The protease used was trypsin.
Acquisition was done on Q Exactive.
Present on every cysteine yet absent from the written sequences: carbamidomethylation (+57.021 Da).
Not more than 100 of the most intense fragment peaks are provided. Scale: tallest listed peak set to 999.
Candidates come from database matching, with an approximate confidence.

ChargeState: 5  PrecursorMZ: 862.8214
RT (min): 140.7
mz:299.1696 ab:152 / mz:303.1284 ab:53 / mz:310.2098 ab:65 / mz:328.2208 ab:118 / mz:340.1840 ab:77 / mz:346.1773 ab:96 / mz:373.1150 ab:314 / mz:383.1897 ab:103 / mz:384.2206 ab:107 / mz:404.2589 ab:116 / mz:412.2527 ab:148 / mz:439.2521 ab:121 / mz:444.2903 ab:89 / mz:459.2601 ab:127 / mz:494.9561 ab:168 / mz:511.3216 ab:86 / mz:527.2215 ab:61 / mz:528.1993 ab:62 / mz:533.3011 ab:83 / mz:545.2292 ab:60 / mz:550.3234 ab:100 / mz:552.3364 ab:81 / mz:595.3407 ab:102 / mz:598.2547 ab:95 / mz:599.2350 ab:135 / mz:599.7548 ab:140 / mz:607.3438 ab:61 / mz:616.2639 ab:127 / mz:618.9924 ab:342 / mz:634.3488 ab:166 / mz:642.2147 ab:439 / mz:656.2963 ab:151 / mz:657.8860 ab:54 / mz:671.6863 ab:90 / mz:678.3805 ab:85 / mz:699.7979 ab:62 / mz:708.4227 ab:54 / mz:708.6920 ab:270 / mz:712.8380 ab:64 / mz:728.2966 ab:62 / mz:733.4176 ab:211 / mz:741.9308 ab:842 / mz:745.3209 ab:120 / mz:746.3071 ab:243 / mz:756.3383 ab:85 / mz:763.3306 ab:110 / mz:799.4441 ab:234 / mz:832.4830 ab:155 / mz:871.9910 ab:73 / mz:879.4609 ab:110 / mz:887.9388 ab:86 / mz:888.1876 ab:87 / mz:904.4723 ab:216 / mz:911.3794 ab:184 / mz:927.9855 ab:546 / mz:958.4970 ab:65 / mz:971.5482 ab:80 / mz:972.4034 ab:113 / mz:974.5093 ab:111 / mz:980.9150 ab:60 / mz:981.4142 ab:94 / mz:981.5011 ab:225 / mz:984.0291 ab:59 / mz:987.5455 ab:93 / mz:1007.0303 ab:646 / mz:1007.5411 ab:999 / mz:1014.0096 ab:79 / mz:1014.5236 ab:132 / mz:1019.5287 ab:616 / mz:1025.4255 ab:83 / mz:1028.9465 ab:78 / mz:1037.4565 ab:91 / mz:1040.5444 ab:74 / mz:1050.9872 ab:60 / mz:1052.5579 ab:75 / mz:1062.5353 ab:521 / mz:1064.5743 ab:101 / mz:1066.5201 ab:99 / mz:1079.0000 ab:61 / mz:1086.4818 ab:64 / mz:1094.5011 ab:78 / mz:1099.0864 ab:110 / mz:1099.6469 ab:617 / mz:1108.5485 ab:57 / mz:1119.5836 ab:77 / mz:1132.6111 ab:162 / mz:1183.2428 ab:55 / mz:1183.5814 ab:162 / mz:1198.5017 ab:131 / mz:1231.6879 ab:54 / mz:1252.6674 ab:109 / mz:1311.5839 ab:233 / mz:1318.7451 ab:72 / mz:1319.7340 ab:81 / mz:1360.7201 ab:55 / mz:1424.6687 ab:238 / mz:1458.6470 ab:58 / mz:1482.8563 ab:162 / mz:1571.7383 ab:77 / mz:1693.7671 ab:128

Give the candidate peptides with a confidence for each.
1. SNTGGQAFPQCVFDHWQILPGDPCDPASKPGIVVTETRK (prob. 0.99)

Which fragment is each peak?
303.13 [b3] | 373.12 [int DPC] | 383.19 [int LPGD] | 384.22 [int PASK] | 404.26 [y3] | 494.96 [y14^3] | 527.22 [b6-H2O] | 528.20 [b6-NH3] | 533.30 [y4] | 545.23 [b6] | 550.32 [y10^2] | 598.25 [b7-H2O] | 599.24 [b7-NH3] | 616.26 [b7] | 618.99 [y17^3] | 634.35 [y5] | 642.21 [int PGDPCD] | 657.89 [y12^2] | 708.69 [y20^3] | 733.42 [y6] | 741.93 [y14^2] | 745.32 [b8-H2O] | 746.31 [b8-NH3] | 763.33 [b8] | 799.44 [y15^2] | 832.48 [y7] | 879.46 [y16^2] | 927.99 [y17^2] | 972.40 [b17-NH3^2] | 980.92 [b17^2] | 981.41 [b17^2 iso1] | 1014.01 [y19^2] | 1028.95 [b18-NH3^2] | 1037.46 [b18^2] | 1062.54 [y20^2] | 1099.65 [y10] | 1183.24 [y31^3] | 1183.58 [y31^3 iso1] | 1482.86 [y14]